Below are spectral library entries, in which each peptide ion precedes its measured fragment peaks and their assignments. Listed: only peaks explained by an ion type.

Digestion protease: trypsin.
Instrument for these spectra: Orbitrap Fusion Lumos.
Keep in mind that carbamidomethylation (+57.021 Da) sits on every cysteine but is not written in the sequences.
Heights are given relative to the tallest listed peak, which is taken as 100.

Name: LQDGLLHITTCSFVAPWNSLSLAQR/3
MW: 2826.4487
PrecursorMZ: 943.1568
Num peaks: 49
110.070 2 Imm-H
120.081 13 Imm-F
133.042 2 Imm-C(cam)
159.091 3 Imm-W
169.096 2 int(AP)
175.119 4 y1
235.107 2 int(SF)
242.149 5 b2
251.148 2 int(LH)
256.143 10 int(PW-28)
284.139 11 int(PW)
303.177 3 y2
357.184 1 b3
374.214 4 y3
398.181 5 int(PWN)
485.213 2 int(PWNS)
487.302 3 y4
574.329 12 y5
598.298 2 int(PWNSL)
621.828 2 y11(2+)
661.327 1 b12-18(2+)
687.418 7 y6
749.424 4 a7
774.448 14 y7
777.423 11 b7
862.510 1 a8
870.475 2 y8-18
871.454 4 y8-17
888.487 31 y8
890.506 11 b8
991.554 6 b9
1057.542 2 y9-17
1074.571 18 y9
1092.597 4 b10
1154.599 12 y10-17
1171.618 100 y10
1224.643 2 y11-18
1242.657 32 y11
1252.625 3 b11
1321.678 4 b12-18
1322.652 3 b12-17
1339.668 5 b12
1341.719 7 y12
1458.733 3 a13
1468.705 2 b13-18
1486.739 6 b13
1585.813 3 b14
1656.847 2 b15
1657.836 3 b15 iso1
Probability correct: 0.99

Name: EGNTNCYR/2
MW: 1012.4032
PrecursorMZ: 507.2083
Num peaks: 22
102.055 12 a1
159.076 39 a2
169.061 35 b2-18
172.071 8 int(GN)
175.119 58 y1
187.070 7 b2
198.087 5 int(NT-18)
216.098 8 int(NT)
283.103 32 b3-18
338.182 47 y2
384.148 12 b4-18
405.171 9 y6-18(2+)
434.175 5 y7-17(2+)
498.212 96 y3
595.229 22 y4-17
612.254 100 y4
695.293 7 y5-18
696.283 7 y5-17
713.302 65 y5
810.321 24 y6-17
827.347 25 y6
884.365 18 y7
Probability correct: 0.99

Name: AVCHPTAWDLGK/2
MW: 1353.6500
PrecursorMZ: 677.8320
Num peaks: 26
110.071 29 Imm-H
129.102 25 y1-18
130.086 10 y1-17
133.043 20 Imm-C(cam)
143.118 15 a2
147.112 17 y1
171.113 9 b2
186.123 8 y2-18
204.134 36 y2
317.218 27 y3
331.143 17 b3
432.245 11 y4
440.207 26 a4
468.201 22 b4
571.253 16 int(PTAWD)
618.325 10 y5
648.286 8 b6-18
666.295 20 b6
689.360 10 y6
737.341 7 b7
790.405 11 y7
887.461 100 y8
1024.519 23 y9
1038.446 36 b9
1151.524 8 b10
1184.542 26 y10
Probability correct: 0.99

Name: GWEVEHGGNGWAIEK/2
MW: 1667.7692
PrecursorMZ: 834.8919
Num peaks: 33
102.055 7 Imm-E
110.071 18 Imm-H
129.102 29 y1-18
130.086 20 y1-17
147.113 33 y1
159.091 31 Imm-W
215.139 12 int(IE-28)
216.113 33 a2
229.117 6 int(EV)
243.134 6 int(IE)
244.108 100 b2
258.145 57 y2-18
267.109 8 int(EH)
276.155 41 y2
373.150 59 b3
389.239 26 y3
460.277 28 y4
472.218 6 b4
703.378 8 y6
710.321 13 a6
738.313 16 b6
931.461 56 y9
966.407 15 b9
1023.426 30 b10
1051.489 7 y10-17
1068.522 77 y10
1179.557 9 y11-18
1181.514 29 a11
1197.567 20 y11
1209.516 22 b11
1280.541 69 b12
1393.613 6 b13
1668.779 60 precursor
Probability correct: 0.99

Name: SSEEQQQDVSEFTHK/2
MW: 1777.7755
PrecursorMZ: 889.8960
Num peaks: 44
101.071 16 Imm-Q
102.055 28 Imm-E
110.071 32 Imm-H
130.086 10 y1-17
147.076 22 a2
147.113 14 y1
157.061 30 b2-18
175.071 27 b2
199.071 15 int(SE-18)
217.081 18 int(SE)
239.113 38 int(TH)
240.097 56 int(EQ-18)
241.081 33 int(EE-18)
257.124 25 int(QQ)
258.107 28 int(EQ)
259.091 31 int(EE)
266.161 40 y2-18
284.171 75 y2
286.103 77 b3-18
304.113 27 b3
346.124 13 int(SEE)
369.139 28 int(EEQ-18)
385.221 50 y3
387.152 15 int(EEQ)
415.145 22 b4-18
433.155 42 b4
532.285 53 y4
543.206 10 b5-18
561.212 21 b5
661.333 20 y5
689.277 15 b6
730.350 23 y6-18
748.361 100 y6
847.429 61 y7
945.422 11 y8-17
962.457 84 y8
1072.500 22 y9-18
1073.489 64 y9-17
1090.512 53 y9
1200.557 22 y10-18
1201.545 65 y10-17
1218.566 37 y10
1328.613 30 y11-18
1329.599 23 y11-17
Probability correct: 0.99